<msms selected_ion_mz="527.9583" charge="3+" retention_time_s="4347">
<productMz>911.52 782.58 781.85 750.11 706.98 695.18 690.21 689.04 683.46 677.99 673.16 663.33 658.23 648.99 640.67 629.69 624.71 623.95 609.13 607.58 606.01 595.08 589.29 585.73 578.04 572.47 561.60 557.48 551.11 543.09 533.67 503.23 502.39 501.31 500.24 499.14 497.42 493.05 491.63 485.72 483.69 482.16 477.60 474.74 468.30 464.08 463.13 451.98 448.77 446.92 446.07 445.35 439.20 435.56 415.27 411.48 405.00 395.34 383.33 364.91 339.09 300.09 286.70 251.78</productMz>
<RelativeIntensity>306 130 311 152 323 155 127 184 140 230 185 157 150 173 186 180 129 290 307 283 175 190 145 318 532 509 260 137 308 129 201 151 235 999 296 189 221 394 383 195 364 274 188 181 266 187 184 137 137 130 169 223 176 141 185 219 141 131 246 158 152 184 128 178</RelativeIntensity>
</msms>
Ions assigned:
383.33 → b4
501.31 → y4
502.39 → y4 13C
551.11 → y11^2
572.47 → y5
911.52 → b10
Top candidate: AVLVVAADDGVAPQTR
ID confidence: tentative, 45%

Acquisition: Biological source: Haloferax volcanii. Sample details: material: cytoplasmic extract, nickel affinity eluate; extract: His6-tag co-affinity isolation, tryptic digest. The sample was digested using trypsin. Which instrument and fragmentation? LTQ Orbitrap Velos and CID. Low-resolution MS/MS; allow 0.5 m/z on fragment masses.